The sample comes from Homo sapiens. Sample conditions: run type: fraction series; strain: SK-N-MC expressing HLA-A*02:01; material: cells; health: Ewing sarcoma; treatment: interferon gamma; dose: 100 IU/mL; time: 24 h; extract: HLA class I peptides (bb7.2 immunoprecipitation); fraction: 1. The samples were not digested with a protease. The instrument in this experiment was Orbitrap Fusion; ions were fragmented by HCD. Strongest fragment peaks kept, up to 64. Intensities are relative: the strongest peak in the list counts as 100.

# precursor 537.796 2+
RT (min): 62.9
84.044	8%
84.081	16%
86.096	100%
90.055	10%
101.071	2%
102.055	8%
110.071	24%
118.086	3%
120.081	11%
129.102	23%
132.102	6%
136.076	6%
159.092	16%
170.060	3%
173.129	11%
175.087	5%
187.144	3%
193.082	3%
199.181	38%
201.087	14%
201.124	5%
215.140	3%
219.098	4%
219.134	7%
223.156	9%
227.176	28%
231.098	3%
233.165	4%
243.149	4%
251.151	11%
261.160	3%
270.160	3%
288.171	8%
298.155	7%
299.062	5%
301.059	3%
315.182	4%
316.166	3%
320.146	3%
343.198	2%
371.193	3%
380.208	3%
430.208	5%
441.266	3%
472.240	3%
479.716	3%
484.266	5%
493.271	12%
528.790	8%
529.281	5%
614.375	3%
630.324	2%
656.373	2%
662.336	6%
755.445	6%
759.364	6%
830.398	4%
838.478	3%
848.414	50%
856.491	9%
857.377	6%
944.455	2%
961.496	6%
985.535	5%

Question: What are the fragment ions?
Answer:
m/z 90.055: y1
m/z 219.098: y2
m/z 320.146: y3
m/z 662.336: y6
m/z 848.414: y7
m/z 961.496: y8
m/z 227.176: b2
m/z 656.373: b5
m/z 755.445: b6
m/z 856.491: b7
m/z 985.535: b8
m/z 493.271: b8(2+)
m/z 201.087: y2-H2O
m/z 830.398: y7-H2O
m/z 838.478: b7-H2O
m/z 484.266: b8-H2O(2+)
m/z 199.181: a2
m/z 528.790: p-H2O(2+)
m/z 529.281: p-NH3(2+)
m/z 173.129: VT-CO internal
m/z 201.124: VT internal
m/z 231.098: TE internal
m/z 315.182: WK internal
m/z 343.198: KDV internal
m/z 430.208: WKD internal
m/z 84.044: immonium E-H2O
m/z 84.081: immonium K-NH3
m/z 86.096: immonium L/I
m/z 102.055: immonium E
m/z 159.092: immonium W

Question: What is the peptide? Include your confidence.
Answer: ILWKDVTEA
Assignment confidence: 0.99
Close rivals: none in contention

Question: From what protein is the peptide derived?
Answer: Transducin beta-like protein 3 (TBL3, Q12788), residues 630 to 638.